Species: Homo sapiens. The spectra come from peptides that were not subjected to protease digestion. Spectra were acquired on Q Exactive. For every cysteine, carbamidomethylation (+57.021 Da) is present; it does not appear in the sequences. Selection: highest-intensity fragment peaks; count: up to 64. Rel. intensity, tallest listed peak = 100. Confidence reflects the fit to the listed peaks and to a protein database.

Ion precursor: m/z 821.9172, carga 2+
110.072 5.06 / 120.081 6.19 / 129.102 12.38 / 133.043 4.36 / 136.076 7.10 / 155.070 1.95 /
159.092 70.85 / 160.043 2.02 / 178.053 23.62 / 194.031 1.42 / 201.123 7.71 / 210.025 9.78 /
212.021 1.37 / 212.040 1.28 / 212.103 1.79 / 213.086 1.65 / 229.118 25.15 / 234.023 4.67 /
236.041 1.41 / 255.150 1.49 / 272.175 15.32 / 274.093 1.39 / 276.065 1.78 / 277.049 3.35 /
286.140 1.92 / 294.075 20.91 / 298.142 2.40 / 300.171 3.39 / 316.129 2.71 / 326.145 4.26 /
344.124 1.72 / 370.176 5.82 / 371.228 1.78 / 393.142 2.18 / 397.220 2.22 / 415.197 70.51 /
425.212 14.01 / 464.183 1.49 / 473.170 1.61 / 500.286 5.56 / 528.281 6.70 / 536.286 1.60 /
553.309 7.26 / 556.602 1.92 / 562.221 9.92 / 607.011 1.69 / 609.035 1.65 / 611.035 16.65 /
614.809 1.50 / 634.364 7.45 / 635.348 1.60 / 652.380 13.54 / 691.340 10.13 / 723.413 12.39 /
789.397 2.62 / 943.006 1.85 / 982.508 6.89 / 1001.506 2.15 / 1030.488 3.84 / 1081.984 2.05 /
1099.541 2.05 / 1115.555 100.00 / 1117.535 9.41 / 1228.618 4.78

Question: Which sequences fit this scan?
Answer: VEWIPNNVKVAVCD
P(correct): 0.99

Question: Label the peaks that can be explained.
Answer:
133.043  imm. C(cam)
159.092  imm. W
201.123  a2
212.103  int PN
229.118  b2
272.175  int WI-28
276.065  y2-18
294.075  y2
300.171  int WI
316.129  int EW
326.145  int PNN
393.142  y3
397.220  int WIP
415.197  b3
425.212  int PNNV
464.183  y4
500.286  a4
528.281  b4
553.309  int PNNVK
652.380  int PNNVKV
691.340  y6
1115.555  y10
1228.618  y11

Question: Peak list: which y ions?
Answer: y2, y3, y4, y6, y10 and y11.

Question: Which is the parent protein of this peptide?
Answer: Tubulin beta-3 chain (TUBB3, Q13509), residues 342 to 355; the same sequence is also encoded elsewhere (other genes: 2).

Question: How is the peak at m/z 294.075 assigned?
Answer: mz=294.075; ion=y2; description=the last 2 residues (CD), charge 1+